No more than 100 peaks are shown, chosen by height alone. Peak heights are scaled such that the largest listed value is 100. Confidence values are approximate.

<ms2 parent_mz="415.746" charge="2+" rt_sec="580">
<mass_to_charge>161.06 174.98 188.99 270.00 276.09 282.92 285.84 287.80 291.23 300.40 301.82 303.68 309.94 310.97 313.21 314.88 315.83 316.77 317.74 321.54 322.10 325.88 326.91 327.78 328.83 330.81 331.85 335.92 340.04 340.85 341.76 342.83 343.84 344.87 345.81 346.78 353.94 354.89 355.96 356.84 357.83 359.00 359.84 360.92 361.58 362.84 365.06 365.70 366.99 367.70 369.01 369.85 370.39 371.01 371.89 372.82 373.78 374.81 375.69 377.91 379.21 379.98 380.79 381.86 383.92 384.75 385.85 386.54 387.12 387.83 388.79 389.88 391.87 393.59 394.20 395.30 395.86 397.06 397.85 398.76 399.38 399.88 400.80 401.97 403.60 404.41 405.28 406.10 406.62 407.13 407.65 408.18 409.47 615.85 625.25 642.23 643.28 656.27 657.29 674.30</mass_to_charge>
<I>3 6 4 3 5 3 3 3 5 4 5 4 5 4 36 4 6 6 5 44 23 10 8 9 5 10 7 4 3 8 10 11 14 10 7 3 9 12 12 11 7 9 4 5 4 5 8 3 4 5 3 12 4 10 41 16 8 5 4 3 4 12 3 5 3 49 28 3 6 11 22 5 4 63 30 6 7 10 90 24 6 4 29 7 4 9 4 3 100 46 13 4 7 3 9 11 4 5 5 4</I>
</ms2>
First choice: TSPLRTR
Reliability: 90%
Mods: none | Chemical formula: C34H63N13O11 | Matched intensity: 15% | Bond coverage: 2 of 6 | Protein match: Immunoglobulin J chain (JCHAIN, P01591) | Position in protein: 76-82 | Protein's organism: Homo sapiens | Measured neutral mass: 829.477 Da | Termini: one end was not made by the enzyme | Order taken from the database: T1-S2, P3-R5, T6-R7
Explained peaks:
161.06 a2
188.99 b2
276.09 y2
321.54 y5²⁺
406.62 precursor-H2O²⁺
642.23 y5
643.28 y5 isotope

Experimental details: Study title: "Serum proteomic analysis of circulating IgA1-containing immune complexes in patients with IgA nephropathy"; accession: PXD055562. Organism(s): Homo sapiens. The proteins were cleaved with trypsin. Spectrometer: LTQ Orbitrap Velos. Fragments were measured at unit resolution, so match them within 0.5 m/z.